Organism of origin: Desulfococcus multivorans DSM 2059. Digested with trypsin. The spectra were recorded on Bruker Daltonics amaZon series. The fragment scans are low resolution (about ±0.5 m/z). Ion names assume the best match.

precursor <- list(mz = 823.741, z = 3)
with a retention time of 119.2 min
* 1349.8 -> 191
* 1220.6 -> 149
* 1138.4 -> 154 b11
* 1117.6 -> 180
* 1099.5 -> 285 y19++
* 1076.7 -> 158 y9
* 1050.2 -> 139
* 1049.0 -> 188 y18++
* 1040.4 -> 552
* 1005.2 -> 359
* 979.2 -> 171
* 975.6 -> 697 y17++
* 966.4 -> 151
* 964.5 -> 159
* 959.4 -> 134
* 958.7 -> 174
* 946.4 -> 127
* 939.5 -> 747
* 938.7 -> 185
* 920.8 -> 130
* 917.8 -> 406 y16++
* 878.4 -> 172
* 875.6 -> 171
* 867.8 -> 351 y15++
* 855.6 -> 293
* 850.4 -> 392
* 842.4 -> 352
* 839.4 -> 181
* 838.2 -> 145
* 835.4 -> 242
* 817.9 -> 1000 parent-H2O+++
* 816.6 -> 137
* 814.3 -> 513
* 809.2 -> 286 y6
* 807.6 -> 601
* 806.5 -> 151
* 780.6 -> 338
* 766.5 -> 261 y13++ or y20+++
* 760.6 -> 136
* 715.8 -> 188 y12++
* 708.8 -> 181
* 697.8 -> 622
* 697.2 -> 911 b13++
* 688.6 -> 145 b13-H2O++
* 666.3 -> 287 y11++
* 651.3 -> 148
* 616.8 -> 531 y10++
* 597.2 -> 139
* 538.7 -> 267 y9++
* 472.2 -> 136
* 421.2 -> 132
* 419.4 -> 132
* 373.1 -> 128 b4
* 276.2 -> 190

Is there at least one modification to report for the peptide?
No, none.

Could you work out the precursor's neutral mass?
2468.201 Da, calculated as (m/z − 1.00728) × 3.

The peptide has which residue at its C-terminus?
The residue is arginine (R).

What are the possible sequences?
GDVTFDTDSTVVRPGLYNEIDR
ID confidence: 0.99

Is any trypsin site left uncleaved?
Missed cleavages: none.

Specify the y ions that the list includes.
y6, y9, y10, y11, y12, y15, y16, y17, y18 and y19.